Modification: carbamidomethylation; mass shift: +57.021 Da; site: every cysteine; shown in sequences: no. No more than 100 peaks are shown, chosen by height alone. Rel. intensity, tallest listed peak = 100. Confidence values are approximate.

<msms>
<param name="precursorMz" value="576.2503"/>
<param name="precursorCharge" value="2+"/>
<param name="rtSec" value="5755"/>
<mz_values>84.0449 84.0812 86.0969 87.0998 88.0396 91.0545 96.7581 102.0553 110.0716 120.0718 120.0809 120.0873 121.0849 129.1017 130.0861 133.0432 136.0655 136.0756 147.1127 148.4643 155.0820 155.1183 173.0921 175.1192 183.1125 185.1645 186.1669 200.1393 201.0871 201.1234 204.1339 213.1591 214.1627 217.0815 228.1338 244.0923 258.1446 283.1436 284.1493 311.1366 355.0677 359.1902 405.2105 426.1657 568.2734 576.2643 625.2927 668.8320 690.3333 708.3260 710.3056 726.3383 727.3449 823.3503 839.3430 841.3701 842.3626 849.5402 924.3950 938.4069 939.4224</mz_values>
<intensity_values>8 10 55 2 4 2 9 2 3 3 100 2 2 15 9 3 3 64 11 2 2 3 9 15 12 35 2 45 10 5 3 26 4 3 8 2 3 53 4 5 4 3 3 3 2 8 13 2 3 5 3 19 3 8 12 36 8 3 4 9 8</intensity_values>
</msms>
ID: FYDTGYTER
How sure: strong
Lower-ranked matches: -
PTMs: none
Formula: C52H70N12O18
Precursor error: -6.1 ppm
Matched intensity: 49%
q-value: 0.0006
Measured neutral mass: 1150.486 Da
Residues whose order the peaks leave open: F1-Y2, T7-E8
What each peak is:
84.0449 immonium E-H2O
88.0396 immonium D
102.0553 immonium E
120.0809 immonium F
121.0849 immonium F isotope
136.0756 immonium Y
175.1192 y1
217.0815 internal DT
283.1436 a2
284.1493 a2 isotope
311.1366 b2
405.2105 y3
426.1657 b3
568.2734 y4
625.2927 y5
708.3260 y6-H2O
726.3383 y6
727.3449 y6 isotope
823.3503 y7-H2O
841.3701 y7

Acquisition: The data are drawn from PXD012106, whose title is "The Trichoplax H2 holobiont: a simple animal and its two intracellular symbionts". Sample organism: Trichoplax sp. H2. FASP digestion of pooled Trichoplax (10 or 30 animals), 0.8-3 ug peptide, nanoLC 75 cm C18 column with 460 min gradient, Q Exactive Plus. Sample details: material: whole animals. Proteins were digested with trypsin. The method of fragmentation was HCD.